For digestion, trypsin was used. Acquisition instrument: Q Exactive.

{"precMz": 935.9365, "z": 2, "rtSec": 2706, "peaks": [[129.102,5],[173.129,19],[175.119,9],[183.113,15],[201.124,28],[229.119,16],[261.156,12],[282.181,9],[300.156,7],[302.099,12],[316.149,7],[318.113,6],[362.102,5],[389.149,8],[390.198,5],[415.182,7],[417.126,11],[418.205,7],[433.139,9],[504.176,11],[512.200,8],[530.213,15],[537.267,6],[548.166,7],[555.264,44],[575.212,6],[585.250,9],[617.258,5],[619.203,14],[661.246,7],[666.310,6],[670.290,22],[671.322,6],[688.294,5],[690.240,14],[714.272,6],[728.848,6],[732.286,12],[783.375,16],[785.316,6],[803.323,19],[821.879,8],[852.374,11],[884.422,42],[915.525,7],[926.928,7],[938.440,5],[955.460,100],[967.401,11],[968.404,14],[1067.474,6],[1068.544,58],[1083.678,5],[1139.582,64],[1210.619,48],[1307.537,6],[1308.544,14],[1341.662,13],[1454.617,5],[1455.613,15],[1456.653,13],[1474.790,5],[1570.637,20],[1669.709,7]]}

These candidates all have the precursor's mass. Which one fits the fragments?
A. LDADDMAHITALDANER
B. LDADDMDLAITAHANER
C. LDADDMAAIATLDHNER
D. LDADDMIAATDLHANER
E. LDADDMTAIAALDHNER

C, sequence LDADDMAAIATLDHNER. How many b and y ions match? 15 for A, 13 for B, 20 for C, 14 for D and 16 for E.

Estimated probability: 99%
Labelled peaks:
- y1, 175.119
- a2, 201.124
- b2, 229.119
- b3, 300.156
- int DAD, 302.099
- int DMA, 318.113
- int DDM, 362.102
- int DMAA, 389.149
- b4, 415.182
- int DADD, 417.126
- y3, 418.205
- int ADDM, 433.139
- b5-H2O, 512.200
- b5, 530.213
- y4, 555.264
- b6, 661.246
- y5, 670.290
- b7-H2O, 714.272
- y13++, 728.848
- b7, 732.286
- y6, 783.375
- b8-H2O, 785.316
- b8, 803.323
- y15++, 821.879
- y7, 884.422
- precursor-H2O++, 926.928
- y8-NH3, 938.440
- y8, 955.460
- y9, 1068.544
- y10, 1139.582
- y11, 1210.619
- y12, 1341.662